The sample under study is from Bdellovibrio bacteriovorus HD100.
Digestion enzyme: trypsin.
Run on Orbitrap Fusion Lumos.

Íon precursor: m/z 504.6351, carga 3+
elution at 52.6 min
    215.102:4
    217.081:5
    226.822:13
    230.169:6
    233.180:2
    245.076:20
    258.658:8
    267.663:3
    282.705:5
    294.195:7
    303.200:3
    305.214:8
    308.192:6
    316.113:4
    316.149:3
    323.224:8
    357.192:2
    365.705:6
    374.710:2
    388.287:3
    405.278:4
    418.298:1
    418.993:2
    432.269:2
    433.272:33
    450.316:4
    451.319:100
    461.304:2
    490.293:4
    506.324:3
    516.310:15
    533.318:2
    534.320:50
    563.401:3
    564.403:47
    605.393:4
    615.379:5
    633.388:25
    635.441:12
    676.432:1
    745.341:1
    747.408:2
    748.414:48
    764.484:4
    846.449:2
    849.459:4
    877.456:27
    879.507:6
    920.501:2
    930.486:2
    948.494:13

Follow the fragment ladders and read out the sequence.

With m/z 504.6351 and charge 3+, the precursor has a neutral mass of 1510.883 Da.

y ladder, starting at 19.018 for water plus a proton, read from the C-terminus:
y1 451.319: +432.301 = K(+304.21)
y2 564.403: +113.084 = L/I
y3 635.441: +71.038 = A
y4 764.484: +129.043 = E
y5 879.507: +115.023 = D
Taking the last y ion from MH+ leaves 632.38 = a gap of unknown composition

The b series is read from the N-terminus and starts from a proton (1.007):
b1 433.272: +432.265 = Q with the terminal +304.21
b2 534.320: +101.048 = T
b3 633.388: +99.068 = V
b4 748.414: +115.026 = D
b5 877.456: +129.042 = E
b6 948.494: +71.038 = A
(MH+ - H2O) less the final b ion: 545.39 = a gap (could be K(+304.21) + L/I, in either order)

The matching sequence is [+304.2071]-QTVDEALK[+304.2071], which has a calculated mass of 1510.885 Da. Caveat: nothing in these steps tells L from I.

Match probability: 99%
Peak annotations:
| m/z | ion |
|---|---|
| 215.102 | int. VD |
| 217.081 | int. DE-CO |
| 245.076 | int. DE |
| 282.705 | y2 2+ |
| 305.214 | tag ion |
| 316.113 | int. DEA |
| 316.149 | int. TVD |
| 405.278 | a1 |
| 433.272 | b1 |
| 451.319 | y1 |
| 506.324 | a2 |
| 516.310 | b2-H2O |
| 534.320 | b2 |
| 564.403 | y2 |
| 605.393 | a3 |
| 615.379 | b3-H2O |
| 633.388 | b3 |
| 635.441 | y3 |
| 748.414 | b4 |
| 764.484 | y4 |
| 849.459 | a5 |
| 877.456 | b5 |
| 879.507 | y5 |
| 920.501 | a6 |
| 930.486 | b6-H2O |
| 948.494 | b6 |